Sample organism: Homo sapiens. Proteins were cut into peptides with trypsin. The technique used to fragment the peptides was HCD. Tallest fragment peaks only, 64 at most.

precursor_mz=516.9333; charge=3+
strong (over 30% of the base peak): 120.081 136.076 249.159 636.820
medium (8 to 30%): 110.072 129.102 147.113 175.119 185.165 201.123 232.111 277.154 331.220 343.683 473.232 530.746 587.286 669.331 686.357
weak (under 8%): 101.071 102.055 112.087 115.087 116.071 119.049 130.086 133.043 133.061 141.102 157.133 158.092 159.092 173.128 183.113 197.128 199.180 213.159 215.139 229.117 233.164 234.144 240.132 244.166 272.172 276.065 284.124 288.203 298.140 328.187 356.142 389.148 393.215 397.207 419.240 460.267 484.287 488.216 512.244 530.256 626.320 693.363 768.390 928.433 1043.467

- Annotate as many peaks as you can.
  175.119 -> y1+; 331.220 -> y2+; 686.357 -> y5+; 343.683 -> y5++; 393.215 -> y6++; 473.232 -> y7++; 530.746 -> y8++; 587.286 -> y9++; 636.820 -> y10++; 693.363 -> y11++; 277.154 -> b2+; 158.092 -> y1-NH3+; 669.331 -> y5-NH3+; 928.433 -> y7-NH3+; 249.159 -> a2+; 185.165 -> int. LV-CO; 197.128 -> int. VP; 201.123 -> int. LD-CO; 213.159 -> int. LV; 229.117 -> int. LD; 276.065 -> int. DC(cam); 328.187 -> int. VLD; 356.142 -> int. PEE; 389.148 -> int. LDC(cam); 488.216 -> int. VLDC(cam); 512.244 -> int. PEER; 102.055 -> E immonium; 112.087 -> R-NH3 immonium; 133.043 -> C(cam) immonium; 136.076 -> Y immonium

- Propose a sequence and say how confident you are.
  YLVLDC(cam)VPEERR
Confidence: 99%

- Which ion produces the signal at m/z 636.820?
  m/z 636.820 is identified as y10++, representing the last 10 residues (VLDCVPEERR), charge 2+.

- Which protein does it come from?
  Transcription elongation regulator 1 (TCERG1, O14776), residues 1057 to 1068.

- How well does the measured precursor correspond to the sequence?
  +0.9 ppm, based on a calculated m/z of 516.9328.